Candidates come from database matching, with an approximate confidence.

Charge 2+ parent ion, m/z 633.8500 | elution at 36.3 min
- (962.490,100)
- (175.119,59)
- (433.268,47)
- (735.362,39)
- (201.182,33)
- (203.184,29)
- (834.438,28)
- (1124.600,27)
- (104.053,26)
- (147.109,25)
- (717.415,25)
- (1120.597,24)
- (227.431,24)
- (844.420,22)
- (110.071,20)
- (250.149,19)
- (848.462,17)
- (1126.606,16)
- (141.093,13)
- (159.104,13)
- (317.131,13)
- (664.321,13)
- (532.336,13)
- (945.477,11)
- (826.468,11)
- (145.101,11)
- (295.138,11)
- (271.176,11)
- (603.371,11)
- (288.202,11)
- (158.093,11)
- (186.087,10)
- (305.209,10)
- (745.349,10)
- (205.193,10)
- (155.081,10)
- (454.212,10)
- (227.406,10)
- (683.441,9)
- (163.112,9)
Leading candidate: [iTRAQ8plex]-QVANMMIR - 99%
PTMs: an iTRAQ 8-plex tag on the N-terminus
Chemical formula: C46[13C]7H95N16[15N]O14S2
Monoisotopic mass: 1265.6891 Da
Precursor mass error: -2.9 ppm
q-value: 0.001
Neutral mass: 1265.685 Da
Order not fixed by the main ion series: none
Peak labels: 175.12 y1 +R | 288.20 y2 +I | 664.32 y5 +NMM | 735.36 y6 +A | 834.44 y7 +V | 433.27 b1 +[iTRAQ8plex]-Q | 532.34 b2 +V | 603.37 b3 +A | 717.42 b4 +N | 848.46 b5 +M | 158.09 y1-NH3 | 271.18 y2-NH3 | 186.09 int(AN) | 104.05 imm. M | 305.21 cleaved tag

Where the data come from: The sample analysed here came from Capra hircus. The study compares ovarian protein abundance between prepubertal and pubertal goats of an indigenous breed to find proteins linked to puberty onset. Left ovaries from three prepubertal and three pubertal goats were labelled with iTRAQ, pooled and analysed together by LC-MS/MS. Sample conditions: strain: Anhui white goat; material: ovary; itraq mix: prepubertal and pubertal ovaries. The enzyme used for digestion was trypsin. The data come from Q Exactive HF.